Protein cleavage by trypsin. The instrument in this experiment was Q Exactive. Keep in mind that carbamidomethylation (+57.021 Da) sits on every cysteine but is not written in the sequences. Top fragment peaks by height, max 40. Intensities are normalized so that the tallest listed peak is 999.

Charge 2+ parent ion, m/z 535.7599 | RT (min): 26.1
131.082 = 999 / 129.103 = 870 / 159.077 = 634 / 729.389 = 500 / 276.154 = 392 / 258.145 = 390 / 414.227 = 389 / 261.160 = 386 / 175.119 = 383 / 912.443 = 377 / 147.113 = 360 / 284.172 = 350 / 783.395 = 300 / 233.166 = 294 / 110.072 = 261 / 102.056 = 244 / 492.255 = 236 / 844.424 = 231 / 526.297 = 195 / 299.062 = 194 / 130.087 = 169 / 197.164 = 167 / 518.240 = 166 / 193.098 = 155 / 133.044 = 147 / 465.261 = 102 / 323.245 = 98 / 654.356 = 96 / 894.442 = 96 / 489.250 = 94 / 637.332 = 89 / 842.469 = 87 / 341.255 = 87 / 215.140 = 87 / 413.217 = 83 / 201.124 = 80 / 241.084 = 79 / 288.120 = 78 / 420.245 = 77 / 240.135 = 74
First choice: SAEEQLEHK
Chance of being right: 0.99
Modified residues: none
Elemental formula: C44H71N13O18
Mass error: +1.2 ppm
Bond coverage: 7 of 8
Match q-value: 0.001
Precursor neutral mass: 1069.505 Da
Order not fixed by the main ion series: S1-A2
Fragment annotation:
immonium E 102.06
immonium H 110.07
y1-18 129.10
y1-17 130.09
a2 131.08
y1 147.11
b2 159.08
y2 284.17
b3 288.12
y3 413.22
y4 526.30
y5-17 637.33
y5 654.36
y6 783.40
y7-18 894.44
y7 912.44